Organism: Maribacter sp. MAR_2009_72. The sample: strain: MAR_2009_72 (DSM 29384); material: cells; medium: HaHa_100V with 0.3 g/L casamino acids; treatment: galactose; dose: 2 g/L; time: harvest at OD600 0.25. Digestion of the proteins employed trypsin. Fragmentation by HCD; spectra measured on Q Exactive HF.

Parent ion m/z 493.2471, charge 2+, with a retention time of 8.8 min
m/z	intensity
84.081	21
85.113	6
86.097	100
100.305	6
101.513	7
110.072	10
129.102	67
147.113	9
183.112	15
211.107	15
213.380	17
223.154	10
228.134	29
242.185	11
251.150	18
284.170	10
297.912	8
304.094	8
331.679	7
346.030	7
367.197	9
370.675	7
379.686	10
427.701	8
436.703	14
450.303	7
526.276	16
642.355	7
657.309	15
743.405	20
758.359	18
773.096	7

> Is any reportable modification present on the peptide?
Negative.

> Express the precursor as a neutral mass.
In daltons, 984.480, from (m/z − 1.00728) × 2.

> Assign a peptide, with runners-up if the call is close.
{"LNTMNQHK": "99%"}

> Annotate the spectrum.
84.081 → imm. K-17
86.097 → imm. L/I
110.072 → imm. H
129.102 → y(1)-18
147.113 → y(1)
211.107 → b(2)-17
228.134 → b(2)
284.170 → y(2)
370.675 → y(6)-18^2+
379.686 → y(6)^2+
427.701 → y(7)-18^2+
436.703 → y(7)^2+
526.276 → y(4)
657.309 → y(5)
758.359 → y(6)

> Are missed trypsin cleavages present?
Missed cleavages: none.

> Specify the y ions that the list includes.
y1, y2, y4, y5, y6 and y7.